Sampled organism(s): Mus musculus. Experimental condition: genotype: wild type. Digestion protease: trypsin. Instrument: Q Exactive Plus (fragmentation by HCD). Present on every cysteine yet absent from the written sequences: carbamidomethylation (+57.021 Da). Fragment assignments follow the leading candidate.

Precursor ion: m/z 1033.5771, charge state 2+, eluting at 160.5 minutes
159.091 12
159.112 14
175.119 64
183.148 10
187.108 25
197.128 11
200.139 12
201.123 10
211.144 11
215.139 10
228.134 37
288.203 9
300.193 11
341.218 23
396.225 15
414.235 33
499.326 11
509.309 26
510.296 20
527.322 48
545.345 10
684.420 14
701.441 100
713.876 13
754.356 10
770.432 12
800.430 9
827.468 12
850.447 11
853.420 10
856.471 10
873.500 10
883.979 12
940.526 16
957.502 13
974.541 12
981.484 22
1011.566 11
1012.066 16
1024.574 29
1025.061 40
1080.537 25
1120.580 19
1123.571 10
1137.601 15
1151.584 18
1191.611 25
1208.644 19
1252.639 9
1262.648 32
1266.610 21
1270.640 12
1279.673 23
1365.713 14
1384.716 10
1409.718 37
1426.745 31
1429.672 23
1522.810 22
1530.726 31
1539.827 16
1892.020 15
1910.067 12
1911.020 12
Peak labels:
- 175.12: y1 +R
- 701.44: y6
- 873.50: y8 +GD
- 974.54: y9 +T
- 1137.60: y10 +Y
- 1208.64: y11 +A
- 1279.67: y12 +A
- 1426.75: y13 +F
- 713.88: y13++
- 1539.83: y14 +L
- 883.98: y16++ +NL
- 940.53: y17++ +I
- 187.11: b2 +SV
- 300.19: b3 +I
- 414.24: b4 +N
- 527.32: b5 +L
- 1365.71: b13
- 1892.02: b18
- 684.42: y6-NH3
- 856.47: y8-NH3
- 957.50: y9-NH3
- 1120.58: y10-NH3
- 1191.61: y11-NH3
- 1262.65: y12-NH3
- 1409.72: y13-NH3
- 1522.81: y14-NH3
- 396.23: b4-H2O
- 509.31: b5-H2O
- 510.30: b5-NH3
- 159.11: a2
- 499.33: a5
- 1024.57: precursor-H2O++
- 1025.06: precursor-NH3++
- 200.14: internal-IN-CO
- 228.13: internal-IN
- 341.22: internal-INL
Interpretation: SVINLLFAAYTGDVSALRR (99%)
PTMs: none | Elemental formula: C93H152N26O27 | Calculated monoisotopic mass: 2065.1320 Da | Precursor mass error: +3.7 ppm | Share of listed intensity explained: 70% | Backbone bonds with an ion: 12 of 18 | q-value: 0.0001 | Protein match: Glutaminase kidney isoform, mitochondrial (Gls, D3Z7P3) | Order taken from the database: S1-V2, G12-D13, V14-R18